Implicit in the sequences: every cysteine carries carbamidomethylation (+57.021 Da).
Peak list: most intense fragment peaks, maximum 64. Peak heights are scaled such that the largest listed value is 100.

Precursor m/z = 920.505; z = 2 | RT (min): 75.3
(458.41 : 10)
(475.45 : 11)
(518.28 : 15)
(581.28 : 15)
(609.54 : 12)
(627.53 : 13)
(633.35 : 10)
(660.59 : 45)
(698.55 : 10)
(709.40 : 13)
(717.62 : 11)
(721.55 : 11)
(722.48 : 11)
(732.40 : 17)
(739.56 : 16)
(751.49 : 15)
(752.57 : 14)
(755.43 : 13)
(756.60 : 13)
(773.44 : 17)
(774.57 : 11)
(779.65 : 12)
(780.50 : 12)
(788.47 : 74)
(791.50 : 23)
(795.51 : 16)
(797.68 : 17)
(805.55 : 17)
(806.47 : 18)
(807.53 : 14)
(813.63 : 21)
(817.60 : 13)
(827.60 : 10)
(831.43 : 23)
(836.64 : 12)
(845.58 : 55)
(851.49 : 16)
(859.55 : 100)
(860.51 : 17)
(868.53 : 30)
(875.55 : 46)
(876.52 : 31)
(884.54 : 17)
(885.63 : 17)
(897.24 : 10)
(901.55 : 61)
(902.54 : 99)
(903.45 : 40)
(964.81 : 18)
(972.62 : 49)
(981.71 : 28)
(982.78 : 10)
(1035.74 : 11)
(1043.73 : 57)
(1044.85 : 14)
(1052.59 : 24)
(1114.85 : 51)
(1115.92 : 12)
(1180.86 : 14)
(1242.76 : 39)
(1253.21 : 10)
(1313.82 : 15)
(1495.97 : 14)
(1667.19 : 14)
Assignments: 458.41 is y4, 660.59 is y6, 788.47 is y7, 859.55 is y8, 972.62 is y9, 1043.73 is y10, 1114.85 is y11, 1242.76 is y12, 1313.82 is y13, 868.53 is b9, 981.71 is b10, 1052.59 is b11, 1495.97 is b15, 581.28 is b6-NH3, 709.40 is b7-NH3, 780.50 is b8-NH3, 851.49 is b9-NH3, 698.55 is a7, 860.51 is y8 13C, 982.78 is b10 13C, 1044.85 is y10 13C, 1115.92 is y11 13C
Interpretation: VALENAQAALAQSDLAVR (confidence 99%)
Elemental formula: C78H134N24O27; Cleavages seen: 10 of 17; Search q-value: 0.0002; From protein: Efflux transporter, outer membrane efflux protein (MXAN_3905, Q1D5I8); Protein positions: 388-405; Species: Myxococcus xanthus; Precursor neutral mass: 1838.995 Da; Residues whose order the peaks leave open: V1-N5, S13-D14, A16-R18

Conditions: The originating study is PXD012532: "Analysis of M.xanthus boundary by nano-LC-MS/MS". Sample species: Myxococcus xanthus DK 1622. Sample conditions: strain: DK1622; material: colony cells from interaction zone; medium: CTT agar (1.5%); pairing: wild type with wild type (non-boundary); genotype: wild type. Proteins were subjected to digestion with trypsin. MS/MS on LTQ Orbitrap Velos, fragmentation by CID. Fragments were measured at unit resolution, so match them within 0.5 m/z.